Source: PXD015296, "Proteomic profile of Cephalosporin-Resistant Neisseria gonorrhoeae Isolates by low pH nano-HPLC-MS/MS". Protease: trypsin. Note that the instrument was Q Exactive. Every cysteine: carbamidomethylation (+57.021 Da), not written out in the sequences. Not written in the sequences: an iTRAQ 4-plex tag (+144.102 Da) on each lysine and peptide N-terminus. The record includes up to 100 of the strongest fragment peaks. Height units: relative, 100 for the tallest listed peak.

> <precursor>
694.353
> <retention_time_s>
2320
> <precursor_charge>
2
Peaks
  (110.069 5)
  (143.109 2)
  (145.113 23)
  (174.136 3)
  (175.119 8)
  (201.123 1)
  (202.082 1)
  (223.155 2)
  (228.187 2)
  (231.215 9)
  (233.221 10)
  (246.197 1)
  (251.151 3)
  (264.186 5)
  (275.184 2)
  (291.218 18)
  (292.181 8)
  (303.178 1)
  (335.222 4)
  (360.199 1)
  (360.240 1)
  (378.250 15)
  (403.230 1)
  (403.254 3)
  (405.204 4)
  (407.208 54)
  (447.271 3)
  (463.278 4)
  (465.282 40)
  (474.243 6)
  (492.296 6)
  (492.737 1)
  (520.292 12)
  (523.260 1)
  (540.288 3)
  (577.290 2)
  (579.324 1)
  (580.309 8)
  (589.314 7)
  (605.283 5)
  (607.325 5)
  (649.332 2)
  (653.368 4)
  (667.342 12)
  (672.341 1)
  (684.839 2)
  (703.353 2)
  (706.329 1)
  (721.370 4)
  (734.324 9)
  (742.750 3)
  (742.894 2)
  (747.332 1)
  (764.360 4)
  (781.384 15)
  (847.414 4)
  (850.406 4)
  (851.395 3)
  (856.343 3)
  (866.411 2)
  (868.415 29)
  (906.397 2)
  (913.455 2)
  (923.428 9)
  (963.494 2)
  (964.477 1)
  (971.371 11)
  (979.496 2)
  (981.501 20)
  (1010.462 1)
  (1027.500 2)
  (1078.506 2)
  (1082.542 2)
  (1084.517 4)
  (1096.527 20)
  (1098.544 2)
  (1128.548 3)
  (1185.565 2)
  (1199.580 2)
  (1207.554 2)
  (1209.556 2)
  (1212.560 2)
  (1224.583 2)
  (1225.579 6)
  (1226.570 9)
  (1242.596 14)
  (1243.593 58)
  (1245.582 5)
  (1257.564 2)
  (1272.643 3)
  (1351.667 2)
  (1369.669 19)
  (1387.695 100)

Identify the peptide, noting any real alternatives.
FDLSNSDSSK
Conf.: firm, 99%
Alternatives: none in contention

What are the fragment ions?
201.123 = int LS, 202.082 = int SN, 264.186 = a1, 291.218 = y1, 292.181 = b1, 360.240 = y2-H2O, 378.250 = y2, 407.208 = b2, 447.271 = y3-H2O, 465.282 = y3, 492.296 = a3, 520.292 = b3, 580.309 = y4, 589.314 = b4-H2O, 607.325 = b4, 649.332 = y5-H2O, 667.342 = y5, 703.353 = b5-H2O, 721.370 = b5, 764.360 = y6-NH3, 781.384 = y6, 850.406 = y7-H2O, 851.395 = y7-NH3, 868.415 = y7, 906.397 = b7-NH3, 923.428 = b7, 963.494 = y8-H2O, 964.477 = y8-NH3, 981.501 = y8, 1010.462 = b8, 1096.527 = y9, 1387.695 = precursor